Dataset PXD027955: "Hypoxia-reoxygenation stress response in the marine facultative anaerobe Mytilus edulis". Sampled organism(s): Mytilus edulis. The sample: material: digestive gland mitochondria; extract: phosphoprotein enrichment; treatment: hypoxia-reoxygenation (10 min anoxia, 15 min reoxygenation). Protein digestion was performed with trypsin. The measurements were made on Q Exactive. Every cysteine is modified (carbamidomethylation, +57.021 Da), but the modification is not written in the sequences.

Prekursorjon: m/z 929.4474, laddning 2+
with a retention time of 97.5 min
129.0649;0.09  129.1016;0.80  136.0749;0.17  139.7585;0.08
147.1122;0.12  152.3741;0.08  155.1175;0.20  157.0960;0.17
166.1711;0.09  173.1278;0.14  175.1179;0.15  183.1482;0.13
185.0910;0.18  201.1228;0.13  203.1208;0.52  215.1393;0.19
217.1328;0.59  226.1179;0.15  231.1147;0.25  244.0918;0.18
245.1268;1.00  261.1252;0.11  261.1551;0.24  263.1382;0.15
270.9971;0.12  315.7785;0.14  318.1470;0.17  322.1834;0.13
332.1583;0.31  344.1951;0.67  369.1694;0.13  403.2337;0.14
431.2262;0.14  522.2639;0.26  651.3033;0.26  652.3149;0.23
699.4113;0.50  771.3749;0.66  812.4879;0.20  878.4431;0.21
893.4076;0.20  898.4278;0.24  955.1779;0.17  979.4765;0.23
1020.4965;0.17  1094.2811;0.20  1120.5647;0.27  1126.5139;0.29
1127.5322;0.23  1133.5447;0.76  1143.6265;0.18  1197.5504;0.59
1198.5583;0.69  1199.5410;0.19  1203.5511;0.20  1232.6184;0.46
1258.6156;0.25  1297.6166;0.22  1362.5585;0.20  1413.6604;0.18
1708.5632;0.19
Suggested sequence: VMSPFVAM(ox)TNIENFNK (confident)
Organism: Mytilus edulis
Precursor neutral mass: 1856.880 Da
Residues the ladder does not order: V1-M2, P4-V6, T9-I11, N13-F14
Explained peaks: 129.1016 (y1-18), 147.1122 (y1), 203.1208 (a2), 231.1147 (b2), 261.1551 (y2), 318.1470 (b3), 522.2639 (y4), 651.3033 (y5), 979.4765 (y8), 1126.5139 (y9), 1197.5504 (y10), 1198.5583 (y10+i), 1232.6184 (y11-64)